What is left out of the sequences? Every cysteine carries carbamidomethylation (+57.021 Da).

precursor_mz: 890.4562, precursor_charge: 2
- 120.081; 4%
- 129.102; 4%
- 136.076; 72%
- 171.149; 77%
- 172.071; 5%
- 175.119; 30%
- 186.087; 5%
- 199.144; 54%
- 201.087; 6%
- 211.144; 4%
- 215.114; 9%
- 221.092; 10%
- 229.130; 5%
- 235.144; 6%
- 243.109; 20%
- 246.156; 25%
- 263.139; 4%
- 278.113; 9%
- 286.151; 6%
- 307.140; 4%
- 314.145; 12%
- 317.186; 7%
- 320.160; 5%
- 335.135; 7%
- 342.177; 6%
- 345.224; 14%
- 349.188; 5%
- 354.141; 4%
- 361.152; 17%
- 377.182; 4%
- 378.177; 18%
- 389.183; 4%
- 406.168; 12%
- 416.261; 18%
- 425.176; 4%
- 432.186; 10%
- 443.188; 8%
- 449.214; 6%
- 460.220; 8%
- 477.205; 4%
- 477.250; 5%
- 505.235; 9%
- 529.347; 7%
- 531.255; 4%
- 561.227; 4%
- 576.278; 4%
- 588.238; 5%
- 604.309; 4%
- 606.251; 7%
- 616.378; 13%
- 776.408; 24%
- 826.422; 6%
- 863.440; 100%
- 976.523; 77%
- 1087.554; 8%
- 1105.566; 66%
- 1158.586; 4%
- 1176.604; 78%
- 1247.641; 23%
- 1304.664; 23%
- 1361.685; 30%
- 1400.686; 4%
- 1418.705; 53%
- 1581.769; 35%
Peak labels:
m/z 175.119: y1+
m/z 246.156: y2+
m/z 345.224: y3+
m/z 416.261: y4+
m/z 529.347: y5+
m/z 616.378: y6+
m/z 776.408: y7+
m/z 863.440: y8+
m/z 976.523: y9+
m/z 1105.566: y10+
m/z 1176.604: y11+
m/z 1247.641: y12+
m/z 1304.664: y13+
m/z 1361.685: y14+
m/z 1418.705: y15+
m/z 1581.769: y16+
m/z 199.144: b2+
m/z 604.309: b7+
m/z 229.130: y2-NH3+
m/z 1087.554: y10-H2O+
m/z 1158.586: y11-H2O+
m/z 1400.686: y15-H2O+
m/z 171.149: a2+
m/z 172.071: internal-GGG
m/z 186.087: internal-GGA
m/z 201.087: internal-AE
m/z 221.092: internal-YG
m/z 235.144: internal-VY-CO
m/z 243.109: internal-GGGA
m/z 263.139: internal-VY
m/z 278.113: internal-YGG
m/z 320.160: internal-VYG
m/z 335.135: internal-YGGG
m/z 361.152: internal-ISC
m/z 377.182: internal-VYGG
m/z 136.076: imm Y
Assignment: VVYGGGAAEISCSLAVAR
Match confidence: very strong
Formula: C76H126N22O25S
Calculated monoisotopic mass: 1778.8985 Da
Matched intensity: 84%
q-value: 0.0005
Protein: T-complex protein 1 subunit epsilon (LOC118279920, A0A9R0F2X2)
Residues: 419-436
Protein's organism: Spodoptera frugiperda
Observed mass: 1778.898 Da
Stretches of unproven order: none

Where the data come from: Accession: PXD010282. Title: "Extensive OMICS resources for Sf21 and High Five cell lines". The study covers Spodoptera frugiperda and Trichoplusia ni. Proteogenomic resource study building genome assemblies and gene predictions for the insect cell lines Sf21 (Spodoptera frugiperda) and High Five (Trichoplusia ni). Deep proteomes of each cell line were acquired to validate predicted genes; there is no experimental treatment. Experimental condition: strain: Sf21; material: cells; extract: tryptic peptides, high pH reversed-phase prefractionated; method: MaxQuant Andromeda peak list, HCD FTMS. The proteins had been digested by trypsin. Fragment m/z values are singly charged equivalents where a charge could be assigned, and as recorded otherwise.